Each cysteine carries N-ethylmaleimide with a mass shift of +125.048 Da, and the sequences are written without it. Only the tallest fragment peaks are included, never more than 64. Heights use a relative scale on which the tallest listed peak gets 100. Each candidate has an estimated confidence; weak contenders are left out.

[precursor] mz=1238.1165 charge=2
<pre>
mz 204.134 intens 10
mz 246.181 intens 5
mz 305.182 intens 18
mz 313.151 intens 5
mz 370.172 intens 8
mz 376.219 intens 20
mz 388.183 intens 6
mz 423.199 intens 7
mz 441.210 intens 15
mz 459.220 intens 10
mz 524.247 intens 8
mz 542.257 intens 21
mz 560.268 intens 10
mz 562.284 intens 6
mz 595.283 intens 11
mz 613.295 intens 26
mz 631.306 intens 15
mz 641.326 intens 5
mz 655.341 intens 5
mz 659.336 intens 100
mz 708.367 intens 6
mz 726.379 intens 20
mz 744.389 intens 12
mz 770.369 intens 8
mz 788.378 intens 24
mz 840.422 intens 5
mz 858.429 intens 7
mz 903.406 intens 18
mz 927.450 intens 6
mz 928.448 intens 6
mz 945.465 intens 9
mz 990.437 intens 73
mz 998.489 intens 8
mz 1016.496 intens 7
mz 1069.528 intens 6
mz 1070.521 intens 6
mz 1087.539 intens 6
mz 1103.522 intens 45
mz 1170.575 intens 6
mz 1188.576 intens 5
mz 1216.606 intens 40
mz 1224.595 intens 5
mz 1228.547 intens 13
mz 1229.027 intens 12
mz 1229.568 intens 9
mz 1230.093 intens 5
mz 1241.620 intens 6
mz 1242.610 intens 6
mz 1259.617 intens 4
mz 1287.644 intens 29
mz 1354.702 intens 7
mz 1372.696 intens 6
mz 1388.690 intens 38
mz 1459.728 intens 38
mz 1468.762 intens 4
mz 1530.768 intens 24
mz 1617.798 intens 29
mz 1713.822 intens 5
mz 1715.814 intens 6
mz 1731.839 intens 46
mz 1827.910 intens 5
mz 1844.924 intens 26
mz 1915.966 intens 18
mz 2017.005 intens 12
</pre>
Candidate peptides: {"ATSAGATALNSAATALLSDEPGEATGK": 0.99}
Modifications: none | Molecular formula: C102H171N29O42 | Monoisotopic mass: 2474.2136 Da | Explained intensity: 90% | Bonds covered: 20 of 26 | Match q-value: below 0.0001 | Organism: Drosophila melanogaster | Order not shown by the fragments: A1-G5, G22-E23, G26-K27
Fragment assignments:
<pre>
mz 204.134 intens 10 [y2]
mz 246.181 intens 5 [?]
mz 305.182 intens 18 [y3]
mz 313.151 intens 5 [b4-H2O]
mz 370.172 intens 8 [b5-H2O]
mz 376.219 intens 20 [y4]
mz 388.183 intens 6 [b5]
mz 423.199 intens 7 [?]
mz 441.210 intens 15 [b6-H2O]
mz 459.220 intens 10 [b6]
mz 524.247 intens 8 [?]
mz 542.257 intens 21 [b7-H2O]
mz 560.268 intens 10 [b7]
mz 562.284 intens 6 [y6]
mz 595.283 intens 11 [?]
mz 613.295 intens 26 [b8-H2O]
mz 631.306 intens 15 [b8]
mz 641.326 intens 5 [y7-H2O]
mz 655.341 intens 5 [?]
mz 659.336 intens 100 [y7]
mz 708.367 intens 6 [?]
mz 726.379 intens 20 [b9-H2O]
mz 744.389 intens 12 [b9]
mz 770.369 intens 8 [y8-H2O]
mz 788.378 intens 24 [y8]
mz 840.422 intens 5 [b10-H2O]
mz 858.429 intens 7 [b10]
mz 903.406 intens 18 [y9]
mz 927.450 intens 6 [b11-H2O]
mz 928.448 intens 6 [b11-H2O isotope]
mz 945.465 intens 9 [b11]
mz 990.437 intens 73 [y10]
mz 998.489 intens 8 [b12-H2O]
mz 1016.496 intens 7 [b12]
mz 1069.528 intens 6 [b13-H2O]
mz 1070.521 intens 6 [b13-NH3]
mz 1087.539 intens 6 [b13]
mz 1103.522 intens 45 [y11]
mz 1170.575 intens 6 [b14-H2O]
mz 1188.576 intens 5 [b14]
mz 1216.606 intens 40 [y12]
mz 1224.595 intens 5 [?]
mz 1228.547 intens 13 [?]
mz 1229.027 intens 12 [?]
mz 1229.568 intens 9 [?]
mz 1230.093 intens 5 [?]
mz 1241.620 intens 6 [b15-H2O]
mz 1242.610 intens 6 [?]
mz 1259.617 intens 4 [b15]
mz 1287.644 intens 29 [y13]
mz 1354.702 intens 7 [b16-H2O]
mz 1372.696 intens 6 [b16]
mz 1388.690 intens 38 [y14]
mz 1459.728 intens 38 [y15]
mz 1468.762 intens 4 [b17-NH3]
mz 1530.768 intens 24 [y16]
mz 1617.798 intens 29 [y17]
mz 1713.822 intens 5 [y18-H2O]
mz 1715.814 intens 6 [?]
mz 1731.839 intens 46 [y18]
mz 1827.910 intens 5 [y19-NH3]
mz 1844.924 intens 26 [y19]
mz 1915.966 intens 18 [y20]
mz 2017.005 intens 12 [y21]
</pre>

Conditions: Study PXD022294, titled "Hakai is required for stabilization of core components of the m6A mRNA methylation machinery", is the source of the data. In terms of species, the sample is from Drosophila melanogaster. Experimental condition: strain: S2R+; material: cells; genotype: control knockdown (lacZ dsRNA). Digestion enzyme: trypsin. The instrument in this experiment was Q Exactive Plus; ions were fragmented by HCD.